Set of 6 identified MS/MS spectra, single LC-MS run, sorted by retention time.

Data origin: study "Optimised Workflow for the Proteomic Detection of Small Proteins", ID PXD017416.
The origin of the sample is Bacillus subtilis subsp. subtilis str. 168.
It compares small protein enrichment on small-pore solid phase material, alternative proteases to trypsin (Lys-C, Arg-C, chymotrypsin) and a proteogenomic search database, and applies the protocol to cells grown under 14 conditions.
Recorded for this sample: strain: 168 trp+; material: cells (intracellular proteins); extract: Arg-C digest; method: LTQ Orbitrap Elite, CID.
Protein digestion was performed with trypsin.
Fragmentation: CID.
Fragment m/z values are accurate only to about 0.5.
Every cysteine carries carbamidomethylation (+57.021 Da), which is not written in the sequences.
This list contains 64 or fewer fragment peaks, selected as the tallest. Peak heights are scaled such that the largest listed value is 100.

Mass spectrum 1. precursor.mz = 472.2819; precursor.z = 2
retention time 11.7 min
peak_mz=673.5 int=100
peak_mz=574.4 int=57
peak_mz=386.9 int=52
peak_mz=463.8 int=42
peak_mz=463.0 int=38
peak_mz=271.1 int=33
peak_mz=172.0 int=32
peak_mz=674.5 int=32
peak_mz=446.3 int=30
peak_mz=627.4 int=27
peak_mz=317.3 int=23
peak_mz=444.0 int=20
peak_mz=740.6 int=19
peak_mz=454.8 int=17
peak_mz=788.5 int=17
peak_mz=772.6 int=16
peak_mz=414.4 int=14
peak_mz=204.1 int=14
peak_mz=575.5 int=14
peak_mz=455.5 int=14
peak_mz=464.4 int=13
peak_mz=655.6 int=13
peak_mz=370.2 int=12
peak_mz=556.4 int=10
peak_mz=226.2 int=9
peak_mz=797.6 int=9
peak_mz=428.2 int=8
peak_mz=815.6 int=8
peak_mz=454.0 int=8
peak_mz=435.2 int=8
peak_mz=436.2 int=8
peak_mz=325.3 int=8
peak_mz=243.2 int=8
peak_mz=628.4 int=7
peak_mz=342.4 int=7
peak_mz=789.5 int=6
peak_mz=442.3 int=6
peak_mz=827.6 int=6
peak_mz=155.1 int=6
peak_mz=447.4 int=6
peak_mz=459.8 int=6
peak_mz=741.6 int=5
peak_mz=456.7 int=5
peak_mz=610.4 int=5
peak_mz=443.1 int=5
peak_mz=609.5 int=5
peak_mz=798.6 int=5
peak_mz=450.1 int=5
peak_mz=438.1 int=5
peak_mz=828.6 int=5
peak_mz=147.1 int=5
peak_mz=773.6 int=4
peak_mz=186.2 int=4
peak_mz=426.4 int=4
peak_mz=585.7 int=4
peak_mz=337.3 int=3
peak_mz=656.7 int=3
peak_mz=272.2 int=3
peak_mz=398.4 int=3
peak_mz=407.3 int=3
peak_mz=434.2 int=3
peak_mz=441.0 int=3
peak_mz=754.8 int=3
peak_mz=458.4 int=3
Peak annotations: 147.1 is y_1, 155.1 is b_2-NH3, 172.0 is b_2, 186.2 is y_2-H2O, 204.1 is y_2, 243.2 is a_3, 271.1 is b_3, 317.3 is y_3, 337.3 is y_6²⁺, 370.2 is b_4, 386.9 is y_7²⁺, 428.2 is y_4-H2O, 444.0 is y_8²⁺, 446.3 is y_4, 447.4 is y_4 13C, 463.0 is parent-H2O²⁺, 556.4 is y_5-H2O, 574.4 is y_5, 575.5 is y_5 13C, 609.5 is b_6-H2O, 610.4 is b_6-NH3, 627.4 is b_6, 628.4 is b_6 13C, 673.5 is y_6, 674.5 is y_6 13C, 740.6 is b_7, 741.6 is b_7 13C, 772.6 is y_7, 773.6 is y_7 13C, 797.6 is b_8, 798.6 is b_8 13C
Best candidate: GNVVKEIGK (near certain)
Calculated monoisotopic mass: 942.5498 Da
Source protein: Protein AroA(G) (aroA, P39912)
Organism: Bacillus subtilis

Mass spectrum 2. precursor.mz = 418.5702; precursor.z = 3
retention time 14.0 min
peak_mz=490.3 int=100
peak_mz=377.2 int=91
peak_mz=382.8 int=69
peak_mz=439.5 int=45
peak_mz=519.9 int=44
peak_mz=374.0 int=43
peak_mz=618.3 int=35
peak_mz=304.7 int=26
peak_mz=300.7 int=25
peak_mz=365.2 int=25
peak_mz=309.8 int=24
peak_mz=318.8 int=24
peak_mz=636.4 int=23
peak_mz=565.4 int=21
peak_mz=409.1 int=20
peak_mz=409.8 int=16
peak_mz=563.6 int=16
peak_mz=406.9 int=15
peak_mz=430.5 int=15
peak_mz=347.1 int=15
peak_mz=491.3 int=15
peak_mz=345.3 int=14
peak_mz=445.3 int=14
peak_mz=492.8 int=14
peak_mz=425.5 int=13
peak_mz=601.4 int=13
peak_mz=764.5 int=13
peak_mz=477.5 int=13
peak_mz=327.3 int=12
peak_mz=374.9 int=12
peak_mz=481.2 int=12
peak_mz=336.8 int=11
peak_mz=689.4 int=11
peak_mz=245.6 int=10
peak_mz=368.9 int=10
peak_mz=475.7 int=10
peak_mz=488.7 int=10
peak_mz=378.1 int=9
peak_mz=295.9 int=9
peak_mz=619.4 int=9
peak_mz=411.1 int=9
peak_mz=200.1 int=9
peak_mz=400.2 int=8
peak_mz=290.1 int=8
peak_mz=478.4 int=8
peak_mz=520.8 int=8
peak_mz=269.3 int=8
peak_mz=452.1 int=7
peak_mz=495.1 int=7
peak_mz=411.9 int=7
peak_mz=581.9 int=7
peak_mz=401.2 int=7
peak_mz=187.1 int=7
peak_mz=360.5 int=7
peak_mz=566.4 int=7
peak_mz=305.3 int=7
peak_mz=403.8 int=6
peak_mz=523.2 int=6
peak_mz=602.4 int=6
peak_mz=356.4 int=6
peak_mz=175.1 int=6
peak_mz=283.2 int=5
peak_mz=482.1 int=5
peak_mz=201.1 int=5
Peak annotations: 175.1 is y_1, 245.6 is y_4²⁺, 283.2 is b_5²⁺, 290.1 is y_2, 309.8 is y_5²⁺ or b_6-H2O²⁺, 318.8 is b_6²⁺, 345.3 is y_6²⁺, 365.2 is b_3, 377.2 is y_3, 378.1 is y_3 13C, 382.8 is b_7²⁺, 439.5 is b_8²⁺, 445.3 is y_8²⁺, 452.1 is b_4, 490.3 is y_4, 491.3 is y_4 13C, 495.1 is y_9²⁺, 563.6 is y_10²⁺, 565.4 is b_5, 566.4 is b_5 13C, 618.3 is y_5, 619.4 is y_5 13C, 636.4 is b_6, 689.4 is y_6, 764.5 is b_7
Best candidate: KHVSIAQLSDR (near certain)
Calculated monoisotopic mass: 1252.6888 Da
Source protein: Aspartate aminotransferase (aspB, P53001)
Organism: Bacillus subtilis

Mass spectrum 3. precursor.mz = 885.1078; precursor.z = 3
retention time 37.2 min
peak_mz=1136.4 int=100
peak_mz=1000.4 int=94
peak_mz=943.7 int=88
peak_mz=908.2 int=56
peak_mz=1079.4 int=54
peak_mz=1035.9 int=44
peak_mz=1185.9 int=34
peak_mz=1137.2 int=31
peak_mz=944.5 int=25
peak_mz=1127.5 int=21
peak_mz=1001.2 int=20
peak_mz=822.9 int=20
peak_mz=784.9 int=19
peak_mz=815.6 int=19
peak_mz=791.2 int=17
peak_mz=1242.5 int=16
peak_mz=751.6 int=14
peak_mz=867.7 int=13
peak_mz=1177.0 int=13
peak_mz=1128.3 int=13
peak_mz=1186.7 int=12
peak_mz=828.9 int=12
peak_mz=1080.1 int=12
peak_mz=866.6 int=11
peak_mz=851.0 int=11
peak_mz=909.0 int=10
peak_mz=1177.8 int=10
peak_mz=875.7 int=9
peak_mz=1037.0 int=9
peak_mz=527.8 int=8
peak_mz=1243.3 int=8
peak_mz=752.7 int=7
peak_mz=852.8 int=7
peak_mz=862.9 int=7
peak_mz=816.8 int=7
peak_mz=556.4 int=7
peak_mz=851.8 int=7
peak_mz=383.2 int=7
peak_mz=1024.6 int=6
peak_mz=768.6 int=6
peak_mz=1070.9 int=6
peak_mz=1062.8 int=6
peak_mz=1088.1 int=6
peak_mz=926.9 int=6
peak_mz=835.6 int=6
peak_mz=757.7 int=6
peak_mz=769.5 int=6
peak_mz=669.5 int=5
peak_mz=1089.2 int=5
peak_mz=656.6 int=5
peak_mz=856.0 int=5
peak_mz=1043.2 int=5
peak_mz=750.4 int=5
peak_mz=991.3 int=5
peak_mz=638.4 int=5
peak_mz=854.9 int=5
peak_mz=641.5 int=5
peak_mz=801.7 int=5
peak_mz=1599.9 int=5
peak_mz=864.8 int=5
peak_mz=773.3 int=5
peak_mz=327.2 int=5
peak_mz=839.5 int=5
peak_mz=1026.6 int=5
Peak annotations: 383.2 is b_4, 527.8 is y_9²⁺, 556.4 is a_6, 638.4 is b_7-NH3, 641.5 is y_5, 656.6 is y_11²⁺, 750.4 is b_8-H2O, 768.6 is b_8, 784.9 is y_22-H2O³⁺, 815.6 is y_14²⁺, 828.9 is b_17²⁺, 839.5 is b_9, 851.0 is y_15²⁺, 908.2 is y_16²⁺, 943.7 is y_17²⁺, 1000.4 is y_18²⁺, 1024.6 is b_11, 1026.6 is y_19-H2O²⁺, 1035.9 is y_19²⁺, 1079.4 is y_20²⁺, 1127.5 is y_21-NH3²⁺ or y_21-H2O²⁺, 1136.4 is y_21²⁺, 1177.0 is y_22-NH3²⁺ or y_22-H2O²⁺, 1185.9 is y_22²⁺, 1242.5 is y_23²⁺, 1599.9 is b_16
Best candidate: AVIVNSAIANACTGEQGLKDAYTMR (near certain)
Calculated monoisotopic mass: 2652.3000 Da
Source protein: Arginine biosynthesis bifunctional protein ArgJ (argJ, P36843)
Organism: Bacillus subtilis

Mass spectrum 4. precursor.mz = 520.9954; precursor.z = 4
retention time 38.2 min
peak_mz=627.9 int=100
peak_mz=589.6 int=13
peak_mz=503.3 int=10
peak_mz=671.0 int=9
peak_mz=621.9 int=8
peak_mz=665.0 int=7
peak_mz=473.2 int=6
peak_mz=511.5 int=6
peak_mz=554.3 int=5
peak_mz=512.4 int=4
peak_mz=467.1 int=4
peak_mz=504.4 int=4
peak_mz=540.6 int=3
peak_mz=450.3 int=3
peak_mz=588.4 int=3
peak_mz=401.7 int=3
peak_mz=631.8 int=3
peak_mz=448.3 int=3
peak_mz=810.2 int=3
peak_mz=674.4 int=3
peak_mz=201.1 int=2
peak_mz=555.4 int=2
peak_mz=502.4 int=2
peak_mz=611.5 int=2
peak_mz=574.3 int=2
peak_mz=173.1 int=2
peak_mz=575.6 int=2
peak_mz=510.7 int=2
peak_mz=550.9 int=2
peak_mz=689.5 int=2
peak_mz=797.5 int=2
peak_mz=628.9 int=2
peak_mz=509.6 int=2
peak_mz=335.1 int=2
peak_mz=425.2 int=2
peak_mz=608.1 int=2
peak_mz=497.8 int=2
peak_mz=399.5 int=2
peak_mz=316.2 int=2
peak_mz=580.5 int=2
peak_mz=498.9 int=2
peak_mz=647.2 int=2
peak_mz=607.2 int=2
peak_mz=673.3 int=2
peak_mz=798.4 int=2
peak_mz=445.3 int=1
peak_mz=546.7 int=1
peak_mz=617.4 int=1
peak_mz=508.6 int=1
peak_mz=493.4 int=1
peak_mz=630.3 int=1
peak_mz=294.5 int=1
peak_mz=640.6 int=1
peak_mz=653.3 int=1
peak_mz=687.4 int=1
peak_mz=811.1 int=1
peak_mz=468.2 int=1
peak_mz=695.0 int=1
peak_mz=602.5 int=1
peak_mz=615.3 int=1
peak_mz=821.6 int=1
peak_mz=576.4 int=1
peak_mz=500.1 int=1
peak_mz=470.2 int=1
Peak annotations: 173.1 is a_2, 201.1 is b_2, 588.4 is y_4, 589.6 is y_14³⁺, 621.9 is y_15-H2O³⁺, 627.9 is y_15³⁺, 671.0 is y_16³⁺, 810.2 is y_13²⁺
Best candidate: AEDFSDEKIEDLTYLHR (near certain)
Calculated monoisotopic mass: 2079.9749 Da
Source protein: UPF0435 protein YfkK (yfkK, O35019)
Organism: Bacillus subtilis

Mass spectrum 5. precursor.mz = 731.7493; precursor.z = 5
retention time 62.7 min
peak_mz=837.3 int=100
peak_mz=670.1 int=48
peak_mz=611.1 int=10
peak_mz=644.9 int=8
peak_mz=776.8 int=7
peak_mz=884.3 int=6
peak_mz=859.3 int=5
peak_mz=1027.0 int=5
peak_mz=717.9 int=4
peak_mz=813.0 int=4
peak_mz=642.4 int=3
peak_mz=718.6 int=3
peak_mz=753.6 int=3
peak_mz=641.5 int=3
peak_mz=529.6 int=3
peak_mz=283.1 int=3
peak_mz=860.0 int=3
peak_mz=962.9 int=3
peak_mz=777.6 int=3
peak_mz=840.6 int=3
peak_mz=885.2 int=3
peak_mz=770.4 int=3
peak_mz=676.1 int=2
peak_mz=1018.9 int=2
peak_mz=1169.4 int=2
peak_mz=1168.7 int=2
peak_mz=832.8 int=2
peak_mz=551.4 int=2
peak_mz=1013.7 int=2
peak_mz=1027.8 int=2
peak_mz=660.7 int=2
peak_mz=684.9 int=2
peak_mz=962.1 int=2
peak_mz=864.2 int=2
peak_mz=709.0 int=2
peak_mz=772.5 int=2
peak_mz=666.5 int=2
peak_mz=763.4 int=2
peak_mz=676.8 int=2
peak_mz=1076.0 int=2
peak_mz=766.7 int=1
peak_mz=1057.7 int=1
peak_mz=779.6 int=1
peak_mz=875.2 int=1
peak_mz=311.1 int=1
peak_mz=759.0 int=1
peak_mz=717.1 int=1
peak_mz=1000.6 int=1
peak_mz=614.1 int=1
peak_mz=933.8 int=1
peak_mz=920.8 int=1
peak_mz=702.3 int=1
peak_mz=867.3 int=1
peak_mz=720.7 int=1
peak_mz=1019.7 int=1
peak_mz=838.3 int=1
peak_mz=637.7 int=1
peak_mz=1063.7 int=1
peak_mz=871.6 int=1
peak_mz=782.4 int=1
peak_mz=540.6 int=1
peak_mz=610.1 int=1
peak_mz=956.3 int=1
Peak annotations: 283.1 is a_2, 611.1 is y_11²⁺, 644.9 is b_11-H2O²⁺, 717.9 is y_13²⁺, 753.6 is y_14²⁺, 859.3 is y_24³⁺
Best candidate: FYPGEEKNDPELAKAFAELADVYVNDAFGAAHR (very likely)
Calculated monoisotopic mass: 3653.7427 Da
Source protein: Phosphoglycerate kinase (pgk, P40924)
Organism: Bacillus subtilis

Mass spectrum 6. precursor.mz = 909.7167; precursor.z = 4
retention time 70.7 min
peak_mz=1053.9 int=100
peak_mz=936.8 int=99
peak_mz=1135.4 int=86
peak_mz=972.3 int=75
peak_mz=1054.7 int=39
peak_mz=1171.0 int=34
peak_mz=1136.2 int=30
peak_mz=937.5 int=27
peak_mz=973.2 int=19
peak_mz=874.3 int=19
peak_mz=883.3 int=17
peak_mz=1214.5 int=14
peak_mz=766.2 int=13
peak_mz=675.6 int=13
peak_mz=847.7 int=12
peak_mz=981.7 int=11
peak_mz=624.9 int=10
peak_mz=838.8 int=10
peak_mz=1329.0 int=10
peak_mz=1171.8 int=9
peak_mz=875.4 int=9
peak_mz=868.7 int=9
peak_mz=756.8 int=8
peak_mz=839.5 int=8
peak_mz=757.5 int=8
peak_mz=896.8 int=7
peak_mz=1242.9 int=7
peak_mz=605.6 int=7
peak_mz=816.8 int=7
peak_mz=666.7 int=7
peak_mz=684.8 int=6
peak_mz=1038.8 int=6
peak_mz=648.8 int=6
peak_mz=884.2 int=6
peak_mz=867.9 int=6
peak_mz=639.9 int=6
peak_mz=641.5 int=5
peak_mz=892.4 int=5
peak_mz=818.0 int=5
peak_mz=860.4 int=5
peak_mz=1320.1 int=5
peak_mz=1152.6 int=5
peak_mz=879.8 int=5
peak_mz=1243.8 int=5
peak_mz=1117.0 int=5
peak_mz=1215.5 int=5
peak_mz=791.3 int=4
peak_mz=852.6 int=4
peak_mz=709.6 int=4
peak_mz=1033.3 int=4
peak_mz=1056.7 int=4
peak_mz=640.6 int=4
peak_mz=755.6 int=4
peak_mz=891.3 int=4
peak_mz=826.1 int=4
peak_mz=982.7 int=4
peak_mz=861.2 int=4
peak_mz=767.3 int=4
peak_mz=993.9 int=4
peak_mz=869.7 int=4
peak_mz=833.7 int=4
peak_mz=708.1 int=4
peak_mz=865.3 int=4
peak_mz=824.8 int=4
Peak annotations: 624.9 is y_17³⁺, 766.2 is b_16²⁺, 847.7 is b_17²⁺, 868.7 is b_9, 869.7 is b_9 13C, 874.3 is b_18-H2O²⁺, 883.3 is b_18²⁺, 936.8 is y_17²⁺, 972.3 is y_18²⁺, 981.7 is b_10, 982.7 is b_10 13C, 1038.8 is b_11, 1053.9 is y_19²⁺, 1135.4 is y_20²⁺, 1152.6 is b_12, 1171.0 is y_21²⁺, 1214.5 is y_22²⁺, 1242.9 is y_23²⁺
Best candidate: KGGGEIVNLLGNGSAYYAPAASLTEMVEAILKDQR (very likely)
Calculated monoisotopic mass: 3634.8665 Da
Source protein: Malate dehydrogenase (mdh, P49814)
Organism: Bacillus subtilis